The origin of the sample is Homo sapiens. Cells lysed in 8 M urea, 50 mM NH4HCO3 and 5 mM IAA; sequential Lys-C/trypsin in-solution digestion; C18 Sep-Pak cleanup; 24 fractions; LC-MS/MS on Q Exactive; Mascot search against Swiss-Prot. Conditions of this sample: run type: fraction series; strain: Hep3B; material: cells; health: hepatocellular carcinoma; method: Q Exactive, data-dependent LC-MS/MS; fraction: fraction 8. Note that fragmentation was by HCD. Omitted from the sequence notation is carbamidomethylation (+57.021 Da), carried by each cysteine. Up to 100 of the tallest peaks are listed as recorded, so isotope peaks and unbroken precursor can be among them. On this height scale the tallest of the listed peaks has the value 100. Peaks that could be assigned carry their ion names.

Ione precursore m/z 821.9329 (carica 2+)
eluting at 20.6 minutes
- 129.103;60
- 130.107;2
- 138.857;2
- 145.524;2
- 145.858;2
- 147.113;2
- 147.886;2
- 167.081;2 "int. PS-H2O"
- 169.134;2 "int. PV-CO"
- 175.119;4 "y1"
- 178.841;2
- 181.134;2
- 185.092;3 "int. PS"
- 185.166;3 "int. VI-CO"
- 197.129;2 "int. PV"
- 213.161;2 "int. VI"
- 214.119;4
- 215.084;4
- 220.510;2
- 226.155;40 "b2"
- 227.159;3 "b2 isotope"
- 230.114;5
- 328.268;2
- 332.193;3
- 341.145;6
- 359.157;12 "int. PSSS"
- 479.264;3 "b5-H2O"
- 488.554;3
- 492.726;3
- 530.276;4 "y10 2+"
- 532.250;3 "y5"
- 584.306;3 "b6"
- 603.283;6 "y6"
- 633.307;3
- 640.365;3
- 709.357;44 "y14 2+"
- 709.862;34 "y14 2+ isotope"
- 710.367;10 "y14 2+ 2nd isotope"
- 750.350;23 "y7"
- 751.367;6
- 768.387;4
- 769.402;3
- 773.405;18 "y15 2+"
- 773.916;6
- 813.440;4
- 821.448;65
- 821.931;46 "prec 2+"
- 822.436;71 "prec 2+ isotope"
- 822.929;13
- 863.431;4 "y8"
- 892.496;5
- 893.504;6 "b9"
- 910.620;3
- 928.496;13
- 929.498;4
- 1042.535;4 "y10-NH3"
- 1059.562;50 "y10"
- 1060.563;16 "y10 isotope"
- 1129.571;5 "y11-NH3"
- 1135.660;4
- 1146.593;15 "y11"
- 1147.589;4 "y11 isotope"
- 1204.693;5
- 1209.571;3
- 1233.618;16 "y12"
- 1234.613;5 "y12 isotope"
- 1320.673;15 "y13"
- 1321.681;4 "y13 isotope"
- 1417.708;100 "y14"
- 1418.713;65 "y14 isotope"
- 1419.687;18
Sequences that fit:
#1 PKPSSSPVIFAGGQDR	high
Modified residues: none; Monoisotopic mass: 1641.8475 Da; Explained intensity: 71%; Species: Homo sapiens; Residues the ladder does not order: P7-V8, G12-D15